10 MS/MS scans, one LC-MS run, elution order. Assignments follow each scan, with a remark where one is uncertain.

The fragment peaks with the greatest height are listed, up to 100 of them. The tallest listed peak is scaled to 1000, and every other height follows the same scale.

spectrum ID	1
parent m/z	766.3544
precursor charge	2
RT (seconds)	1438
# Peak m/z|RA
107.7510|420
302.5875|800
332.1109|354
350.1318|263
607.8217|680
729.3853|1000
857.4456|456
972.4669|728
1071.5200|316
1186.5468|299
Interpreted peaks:
| m/z | ion |
|---|---|
| 729.3853 | y6 |
| 857.4456 | y7 +Q |
| 972.4669 | y8 +D |
| 1186.5468 | y10 +DV |
| 332.1109 | SED internal |
Shortlist:
- GASEDVDQPNTLER picked at isotope +1, probability 90%
Modified residues: none | Share of listed intensity explained: 53% | Protein match: Ino eighty subunit 1 (ASPBRDRAFT_31020, A0A1L9UHX9) | Protein's organism: Aspergillus brasiliensis

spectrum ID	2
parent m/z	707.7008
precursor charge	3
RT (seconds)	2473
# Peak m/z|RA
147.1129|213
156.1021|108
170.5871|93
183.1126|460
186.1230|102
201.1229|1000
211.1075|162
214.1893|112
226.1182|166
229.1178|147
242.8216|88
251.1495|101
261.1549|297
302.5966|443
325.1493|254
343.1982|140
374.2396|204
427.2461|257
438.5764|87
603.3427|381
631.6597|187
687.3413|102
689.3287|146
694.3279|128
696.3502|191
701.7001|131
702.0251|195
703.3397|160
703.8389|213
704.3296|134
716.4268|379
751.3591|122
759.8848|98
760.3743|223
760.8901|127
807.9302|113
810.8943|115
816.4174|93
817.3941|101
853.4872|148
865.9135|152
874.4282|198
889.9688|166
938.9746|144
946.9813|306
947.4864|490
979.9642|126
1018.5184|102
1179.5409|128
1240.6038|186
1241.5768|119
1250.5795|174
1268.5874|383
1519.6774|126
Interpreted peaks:
| m/z | ion |
|---|---|
| 147.1129 | y1 +K |
| 261.1549 | y2 +N |
| 374.2396 | y3 +L |
| 603.3427 | y5 +TQ |
| 716.4268 | y6 +L |
| 853.4872 | y7 +H |
| 427.2461 | y7++ |
| 889.9688 | y14++ |
| 946.9813 | y15++ +N |
| 631.6597 | y15+++ |
| 229.1178 | b2 +EV |
| 1268.5874 | b10 |
| 703.3397 | b11++ +H |
| 759.8848 | b12++ +L |
| 874.4282 | b14++ +TQ |
| 807.9302 | y13-NH3++ |
| 211.1075 | b2-H2O |
| 325.1493 | b3-H2O |
| 1179.5409 | b9-H2O |
| 1250.5795 | b10-H2O |
| 694.3279 | b11-H2O++ |
| 751.3591 | b12-NH3++ |
| 865.9135 | b14-NH3++ |
| 201.1229 | a2 |
| 1240.6038 | a10 |
| 701.7001 | parent-H2O+++ |
| 702.0251 | parent-NH3+++ |
| 251.1495 | HL internal |
| 343.1982 | LTQ internal |
| 703.8389 | b11++ isotope |
| 947.4864 | y15++ isotope |
Shortlist:
- EVNFQRPYYAHLTQLNK, probability 99%
Modified residues: none | Share of listed intensity explained: 67% | Protein match: Uncharacterized protein (ASPBRDRAFT_179032, A0A1L9UH85) | Protein's organism: Aspergillus brasiliensis

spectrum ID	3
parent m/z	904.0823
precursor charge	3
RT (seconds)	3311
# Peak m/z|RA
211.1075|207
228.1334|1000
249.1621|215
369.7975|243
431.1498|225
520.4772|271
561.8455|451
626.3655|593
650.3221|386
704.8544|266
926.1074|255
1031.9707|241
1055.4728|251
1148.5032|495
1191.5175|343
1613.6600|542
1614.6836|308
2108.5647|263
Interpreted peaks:
| m/z | ion |
|---|---|
| 650.3221 | y6 |
| 1613.6600 | y15 |
| 1191.5175 | y22++ |
| 228.1334 | b2 +LN |
| 211.1075 | b2-NH3 |
Shortlist:
- LNVSPVSNHFPDYNGSNTDFDAAAR picked at isotope +2, probability 25%
- LNVSPVSNHFPDYN[Deamidated]GSNTDFDAAAR picked at isotope +1, probability 20%
- LNVSPVSN[Deamidated]HFPDYNGSNTDFDAAAR picked at isotope +1, probability 10%
- something else, probability 45%
The 1 Da shift has two readings: isotope or deamidation.

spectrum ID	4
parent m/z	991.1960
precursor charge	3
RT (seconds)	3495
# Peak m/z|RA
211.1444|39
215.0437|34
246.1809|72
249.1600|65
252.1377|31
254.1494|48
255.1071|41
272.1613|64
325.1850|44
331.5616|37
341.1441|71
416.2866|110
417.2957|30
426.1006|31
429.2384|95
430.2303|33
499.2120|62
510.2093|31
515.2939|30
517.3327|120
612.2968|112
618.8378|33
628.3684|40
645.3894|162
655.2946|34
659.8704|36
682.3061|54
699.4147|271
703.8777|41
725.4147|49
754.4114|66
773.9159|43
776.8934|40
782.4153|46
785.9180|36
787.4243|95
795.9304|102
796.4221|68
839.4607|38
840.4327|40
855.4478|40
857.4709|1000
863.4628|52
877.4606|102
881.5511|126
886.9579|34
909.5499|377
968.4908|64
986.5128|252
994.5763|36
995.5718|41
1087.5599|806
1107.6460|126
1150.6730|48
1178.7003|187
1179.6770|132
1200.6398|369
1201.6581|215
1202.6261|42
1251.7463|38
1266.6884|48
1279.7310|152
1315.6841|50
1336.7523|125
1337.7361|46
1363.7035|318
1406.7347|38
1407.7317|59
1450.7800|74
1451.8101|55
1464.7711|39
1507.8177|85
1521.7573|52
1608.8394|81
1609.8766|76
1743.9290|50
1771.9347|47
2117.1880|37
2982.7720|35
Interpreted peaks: no assignments
Shortlist: no peptide assigned

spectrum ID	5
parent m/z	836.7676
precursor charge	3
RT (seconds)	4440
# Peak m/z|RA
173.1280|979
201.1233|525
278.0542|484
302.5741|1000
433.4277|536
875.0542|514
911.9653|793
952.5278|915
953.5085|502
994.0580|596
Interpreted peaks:
| m/z | ion |
|---|---|
| 952.5278 | y8 |
| 911.9653 | y16++ |
| 201.1233 | b2 +SL |
| 173.1280 | a2 |
Shortlist:
- SLGNVVDPLDVM[Oxidation]EGIQLQDLHAK picked at isotope +1, probability 55%
- something else, probability 45%

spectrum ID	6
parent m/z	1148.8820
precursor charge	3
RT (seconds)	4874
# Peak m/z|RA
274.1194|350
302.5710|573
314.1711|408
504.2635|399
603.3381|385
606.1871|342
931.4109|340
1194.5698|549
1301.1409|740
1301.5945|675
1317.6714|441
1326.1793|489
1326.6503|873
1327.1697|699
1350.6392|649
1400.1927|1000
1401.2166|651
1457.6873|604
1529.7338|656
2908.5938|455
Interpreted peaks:
| m/z | ion |
|---|---|
| 504.2635 | y4 |
| 603.3381 | y5 +V |
| 1529.7338 | y13 |
| 1301.1409 | y21++ |
| 1350.6392 | y22++ +V |
| 1400.1927 | y23++ +V |
| 1457.6873 | y24++ +D |
| 314.1711 | DVV internal |
Shortlist:
- EVDWDVVVDLYFYRDPEAEENKEVVEEK picked at isotope +1, probability 90%
Modified residues: none | Share of listed intensity explained: 43% | Protein match: Small ribosomal subunit protein uS2 (RPS0, A0A1L9UW38) | Protein's organism: Aspergillus brasiliensis

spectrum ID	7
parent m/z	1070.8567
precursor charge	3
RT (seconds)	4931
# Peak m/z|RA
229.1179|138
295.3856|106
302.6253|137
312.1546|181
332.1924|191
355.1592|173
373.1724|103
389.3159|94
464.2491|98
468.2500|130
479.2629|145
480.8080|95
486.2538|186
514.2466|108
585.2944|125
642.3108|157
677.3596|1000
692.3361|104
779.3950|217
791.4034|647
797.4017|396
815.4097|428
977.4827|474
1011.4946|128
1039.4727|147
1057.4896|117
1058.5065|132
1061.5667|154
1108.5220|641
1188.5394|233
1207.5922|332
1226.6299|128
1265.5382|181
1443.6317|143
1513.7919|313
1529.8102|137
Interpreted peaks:
| m/z | ion |
|---|---|
| 332.1924 | y3 +QGK |
| 479.2629 | y4 +F |
| 677.3596 | y6 +PT |
| 791.4034 | y7 +N |
| 977.4827 | y8 +W |
| 1108.5220 | y9 +M |
| 1207.5922 | y10 +V |
| 229.1179 | b2 +EV |
| 514.2466 | b5 +TPS |
| 815.4097 | b8 +STI |
| 312.1546 | b3-H2O |
| 797.4017 | b8-H2O |
| 486.2538 | a5 |
| 373.1724 | TPSS internal |
Shortlist:
- EVTPSSTIPLTASDGVTTNMVMWNPTFQGK picked at isotope +1, probability 85%
- something else, probability 15%
Modified residues: none | Share of listed intensity explained: 60% | Protein match: Cholesterol oxidase (ASPBRDRAFT_204420, A0A1L9URA2) | Protein's organism: Aspergillus brasiliensis

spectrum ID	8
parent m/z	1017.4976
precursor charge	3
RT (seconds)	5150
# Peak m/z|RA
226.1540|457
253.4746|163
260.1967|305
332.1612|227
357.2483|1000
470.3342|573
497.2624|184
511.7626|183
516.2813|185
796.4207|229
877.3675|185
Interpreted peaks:
| m/z | ion |
|---|---|
| 260.1967 | y2 +KL |
| 357.2483 | y3 +P |
| 470.3342 | y4 +L |
| 226.1540 | PK internal |
Shortlist:
- M[Oxidation]SGLGVEWGQNGLTGWC[Carbamidomethyl]NSQTLWLPKL picked at isotope +2, probability 30%
- MSGLGVEWGQNGLTGWC[Carbamidomethyl]NSQTLW[Oxidation]LPKL picked at isotope +2, probability 10%
- MSGLGVEW[Oxidation]GQNGLTGWC[Carbamidomethyl]NSQTLWLPKL picked at isotope +2, probability 10%
- MSGLGVEWGQNGLTGW[Oxidation]C[Carbamidomethyl]NSQTLWLPKL picked at isotope +2, probability 10%
- something else, probability 40%
Same sequence; the site is what is uncertain.

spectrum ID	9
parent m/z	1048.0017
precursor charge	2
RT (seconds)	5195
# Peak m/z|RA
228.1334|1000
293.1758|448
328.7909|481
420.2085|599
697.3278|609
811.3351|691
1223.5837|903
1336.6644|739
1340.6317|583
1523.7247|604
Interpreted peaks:
| m/z | ion |
|---|---|
| 420.2085 | y4 |
| 811.3351 | y7 +DEF |
| 1223.5837 | y11 |
| 1336.6644 | y12 +L |
| 228.1334 | b2 +VQ |
Shortlist:
- VQDTGAGELADLIDEFSEGK picked at isotope +1, probability 90%
Modified residues: none | Share of listed intensity explained: 59% | Protein match: Actin binding protein (ASPBRDRAFT_49283, A0A1L9U2R1) | Protein's organism: Aspergillus brasiliensis

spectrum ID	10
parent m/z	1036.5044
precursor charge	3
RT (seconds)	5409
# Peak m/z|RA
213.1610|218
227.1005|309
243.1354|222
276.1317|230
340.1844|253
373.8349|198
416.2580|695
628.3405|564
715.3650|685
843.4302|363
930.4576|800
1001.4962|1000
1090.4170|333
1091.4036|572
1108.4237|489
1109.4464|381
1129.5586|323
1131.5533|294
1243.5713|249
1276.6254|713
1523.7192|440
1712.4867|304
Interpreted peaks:
| m/z | ion |
|---|---|
| 416.2580 | y4 |
| 628.3405 | y6 +PD |
| 715.3650 | y7 +S |
| 843.4302 | y8 +Q |
| 930.4576 | y9 +S |
| 1001.4962 | y10 +A |
| 1129.5586 | y11 +Q |
| 1276.6254 | y12 +F |
| 1108.4237 | b9 |
| 1090.4170 | b9-H2O |
| 1091.4036 | b9-NH3 |
| 213.1610 | VL internal |
| 227.1005 | PE internal |
| 276.1317 | FQ internal |
| 340.1844 | PEL internal |
Shortlist:
- QYTDNGDQWPELLGVLFQASQSPDAGLR picked at isotope +2, probability 90%
Modified residues: none | Share of listed intensity explained: 78% | Protein match: Importin N-terminal domain-containing protein (ASPBRDRAFT_56481, A0A1L9UGB0) | Protein's organism: Aspergillus brasiliensis

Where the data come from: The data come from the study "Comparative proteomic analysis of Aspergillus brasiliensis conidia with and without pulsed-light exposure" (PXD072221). Sample origin: Aspergillus brasiliensis CBS 101740. Recorded for this sample: strain: CBS 101740; material: conidia; treatment: untreated control; dose: 0 J/cm2. Digestion enzyme: trypsin. What were the spectra measured on? Q Exactive HF.